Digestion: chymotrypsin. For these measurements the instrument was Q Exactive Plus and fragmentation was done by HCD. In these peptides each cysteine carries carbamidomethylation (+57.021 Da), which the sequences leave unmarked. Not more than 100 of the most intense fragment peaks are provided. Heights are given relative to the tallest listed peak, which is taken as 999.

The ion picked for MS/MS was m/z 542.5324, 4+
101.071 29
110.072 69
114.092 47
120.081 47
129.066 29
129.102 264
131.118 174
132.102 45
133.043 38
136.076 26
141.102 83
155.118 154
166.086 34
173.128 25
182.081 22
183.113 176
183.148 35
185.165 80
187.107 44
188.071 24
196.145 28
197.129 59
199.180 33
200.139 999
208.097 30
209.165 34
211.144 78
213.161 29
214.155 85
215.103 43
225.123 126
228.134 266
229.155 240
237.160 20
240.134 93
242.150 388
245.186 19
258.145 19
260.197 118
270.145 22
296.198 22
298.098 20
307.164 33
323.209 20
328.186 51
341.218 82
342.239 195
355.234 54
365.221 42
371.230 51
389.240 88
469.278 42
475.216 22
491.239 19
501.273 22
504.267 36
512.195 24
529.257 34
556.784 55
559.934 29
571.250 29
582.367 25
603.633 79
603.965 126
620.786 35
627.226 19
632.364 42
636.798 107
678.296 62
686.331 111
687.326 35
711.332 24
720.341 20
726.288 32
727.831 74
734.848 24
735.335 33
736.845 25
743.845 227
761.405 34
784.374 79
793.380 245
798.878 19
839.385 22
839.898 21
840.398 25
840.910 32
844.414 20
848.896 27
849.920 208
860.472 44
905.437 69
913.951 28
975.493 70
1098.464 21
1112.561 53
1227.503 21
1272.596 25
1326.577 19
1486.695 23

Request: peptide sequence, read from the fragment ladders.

The neutral mass calculated from the precursor m/z 542.5324 and charge 4+ is 2166.100 Da.

y ladder, read from the C-terminal end, beginning with water plus a proton (19.018):
y1 132.102: +113.084 = L/I
y2 260.197: +128.095 = K
y3 389.240: +129.043 = E
y4 504.267: +115.027 = D
y5 632.364: +128.097 = K
y6 761.405: +129.041 = E
y7 860.472: +99.067 = V
y8 975.493: +115.021 = D
y9 1112.561: +137.068 = H
y10 1272.596: +160.035 = C(+57.02)
y12 1486.695: +214.099 = a gap (could be D + V, in either order)
Taking the last y ion from MH+ leaves 680.41 = unidentified residues

b ions: N-terminus first, starting mass one proton (1.007):
b2 228.134: +227.127 = a gap (could be A + R, or L/I + N, or Q + V, in either order)
b3 341.218: +113.084 = L/I
b4 469.278: +128.060 = Q
b5 582.367: +113.089 = L/I

b 582.367 plus y 1486.695 differs from the neutral mass plus two protons by 99.05 = V

These steps get as far as {227.127}LQLV{214.099}CHDVEKDEKL, leaving the gaps open. L = Leu or Ile.

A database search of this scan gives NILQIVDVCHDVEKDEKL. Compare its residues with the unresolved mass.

The gap of 227.127 is NI, calculated 227.127.
The gap of 214.099 is DV, calculated 214.095.
The peptide's calculated mass is 2166.099 Da.

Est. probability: 99%
Peak labels: 101.071 (Q immonium); 110.072 (H immonium); 114.092 (y1-H2O); 132.102 (y1); 133.043 (C(cam) immonium); 185.165 (int(IV-CO)); 187.107 (int(VD-CO)); 200.139 (a2); 213.161 (int(IV)); 214.155 (int(LQ-CO)); 215.103 (int(VD)); 228.134 (b2); 240.134 (int(EK-H2O)); 242.150 (int(LQ)); 258.145 (int(EK)); 260.197 (y2); 298.098 (int(CH)); 323.209 (b3-H2O); 328.186 (int(IVD)); 341.218 (b3); 355.234 (int(ILQ)); 371.230 (y3-H2O); 389.240 (y3); 469.278 (b4); 504.267 (y4); 512.195 (int(DVCH)); 529.257 (y13+++); 556.784 (y9++); 582.367 (b5); 632.364 (y5); 636.798 (y10++); 686.331 (y11++); 734.848 (y12-H2O++); 735.335 (y12-NH3++); 743.845 (y12++); 761.405 (y6); 784.374 (y13-H2O++); 793.380 (y13++); 840.910 (y14-H2O++); 849.920 (y14++); 860.472 (y7); 905.437 (y15-NH3++); 913.951 (y15++); 975.493 (y8); 1112.561 (y9); 1272.596 (y10); 1486.695 (y12)